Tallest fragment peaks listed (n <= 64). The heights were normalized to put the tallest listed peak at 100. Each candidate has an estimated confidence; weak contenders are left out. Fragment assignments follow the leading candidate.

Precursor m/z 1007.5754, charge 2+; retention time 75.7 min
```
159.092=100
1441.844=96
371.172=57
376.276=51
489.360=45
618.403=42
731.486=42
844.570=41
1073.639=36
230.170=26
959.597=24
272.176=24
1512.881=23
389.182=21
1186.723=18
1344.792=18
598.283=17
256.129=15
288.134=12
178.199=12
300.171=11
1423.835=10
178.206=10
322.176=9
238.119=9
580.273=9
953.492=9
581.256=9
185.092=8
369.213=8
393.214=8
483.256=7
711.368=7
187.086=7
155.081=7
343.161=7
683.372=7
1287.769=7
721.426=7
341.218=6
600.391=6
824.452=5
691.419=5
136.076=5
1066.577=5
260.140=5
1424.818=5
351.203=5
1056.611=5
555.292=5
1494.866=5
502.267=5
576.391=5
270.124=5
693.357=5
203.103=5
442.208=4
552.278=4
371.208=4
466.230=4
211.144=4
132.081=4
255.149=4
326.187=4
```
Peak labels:
ion	m/z
internal PG	155.081
immonium W	159.092
b2-H2O+	185.092
b2+	203.103
tag ion	230.170
internal PGT-H2O	238.119
internal PGT	256.129
internal TW-CO	260.140
internal TW-H2O	270.124
internal WI-CO	272.176
internal TW	288.134
internal WI	300.171
internal LND	343.161
internal PGTL	369.213
b3-H2O+	371.172
internal WIA	371.208
y1+	376.276
b3+	389.182
internal PGTLN	483.256
y2+	489.360
b4+	502.267
b5-H2O+	555.292
internal PGTLND	598.283
y3-H2O+	600.391
y3+	618.403
y11++	721.426
y4+	731.486
y5+	844.570
y6+	959.597
y7-NH3+	1056.611
y7+	1073.639
y8+	1186.723
y9+	1287.769
y10+	1344.792
y11-H2O+	1423.835
y11-NH3+	1424.818
y11+	1441.844
y12-H2O+	1494.866
y12+	1512.881
Leading candidate: TTWIAPGTLNDLLELK[TMT6plex] - firm, 99%
Modifications: a TMT 6/10/11-plex tag on K16
Calculated monoisotopic mass: 2013.1349 Da
Intensity explained: 84%
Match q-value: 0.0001
Precursor neutral mass: 2013.136 Da
Order taken from the database: none

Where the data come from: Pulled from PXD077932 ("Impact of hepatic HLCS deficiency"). Material from Mus musculus was analysed. Experimental condition: run type: fraction series; material: liver; genotype: Hlcs floxed; time: 24 h fasted; tmt mix: eGFP-injected control and iCre-injected Hlcs liver knockout; fraction: 8. Proteolysis: trypsin. Acquired on Orbitrap Fusion Lumos with HCD.